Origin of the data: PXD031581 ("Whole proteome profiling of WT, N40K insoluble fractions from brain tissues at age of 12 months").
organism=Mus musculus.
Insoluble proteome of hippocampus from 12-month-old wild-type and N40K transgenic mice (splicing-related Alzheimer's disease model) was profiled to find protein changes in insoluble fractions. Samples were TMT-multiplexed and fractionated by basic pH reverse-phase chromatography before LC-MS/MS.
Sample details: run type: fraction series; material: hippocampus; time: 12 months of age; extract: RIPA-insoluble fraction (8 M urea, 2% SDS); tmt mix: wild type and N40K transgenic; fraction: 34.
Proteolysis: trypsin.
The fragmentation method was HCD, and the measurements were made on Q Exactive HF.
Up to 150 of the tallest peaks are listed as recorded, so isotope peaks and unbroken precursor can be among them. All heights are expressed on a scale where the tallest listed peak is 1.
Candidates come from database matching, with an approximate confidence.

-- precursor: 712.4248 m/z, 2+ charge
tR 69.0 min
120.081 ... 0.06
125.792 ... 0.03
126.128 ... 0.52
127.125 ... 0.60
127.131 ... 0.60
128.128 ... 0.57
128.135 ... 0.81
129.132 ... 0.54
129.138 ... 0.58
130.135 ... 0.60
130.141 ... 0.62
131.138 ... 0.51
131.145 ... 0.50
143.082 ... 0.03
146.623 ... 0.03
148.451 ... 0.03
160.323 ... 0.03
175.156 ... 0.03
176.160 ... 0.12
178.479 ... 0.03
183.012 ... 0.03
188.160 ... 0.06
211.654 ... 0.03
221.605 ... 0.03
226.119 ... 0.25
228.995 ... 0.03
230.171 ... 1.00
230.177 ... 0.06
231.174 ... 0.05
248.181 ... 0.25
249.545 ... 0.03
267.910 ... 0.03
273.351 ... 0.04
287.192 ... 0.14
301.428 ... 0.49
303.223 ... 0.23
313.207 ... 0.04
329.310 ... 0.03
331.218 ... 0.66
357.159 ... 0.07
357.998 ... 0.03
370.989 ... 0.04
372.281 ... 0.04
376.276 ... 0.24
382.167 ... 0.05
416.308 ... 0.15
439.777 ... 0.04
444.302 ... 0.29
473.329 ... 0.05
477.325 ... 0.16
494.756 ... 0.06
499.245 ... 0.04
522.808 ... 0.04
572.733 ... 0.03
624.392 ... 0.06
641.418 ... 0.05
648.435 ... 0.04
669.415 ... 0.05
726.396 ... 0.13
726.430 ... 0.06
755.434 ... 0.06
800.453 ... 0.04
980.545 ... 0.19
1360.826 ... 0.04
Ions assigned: 376.276 y1+ +K[TMT6plex], 477.325 y2+ +T, 624.392 y3+ +F, 755.434 y4+ +M, 980.545 y6+ +PQ, 331.218 b1+ +[TMT6plex]-T, 444.302 b2+ +L, 669.415 b4+ +PQ, 800.453 b5+ +M, 303.223 a1+, 416.308 a2+, 641.418 a4+, 357.159 internal-PQM, 120.081 F immonium, 230.171 tag ion, 126.128 reporter, 127.125 reporter, 127.131 reporter, 128.128 reporter, 128.135 reporter, 129.132 reporter, 129.138 reporter, 130.135 reporter, 130.141 reporter, 131.138 reporter, 131.145 reporter, 231.174 tag ion 13C
ID: [TMT6plex]-TLPQMFTK[TMT6plex]
Chance of being right: 99%
Modifications: a TMT 6/10/11-plex tag on the N-terminus and a TMT 6/10/11-plex tag on K8; Matched intensity: 79%; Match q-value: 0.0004; Source protein: Protein transport protein Sec24A (Sec24a, Q3U2P1); Residues: 598-605; Precursor neutral mass: 1422.835 Da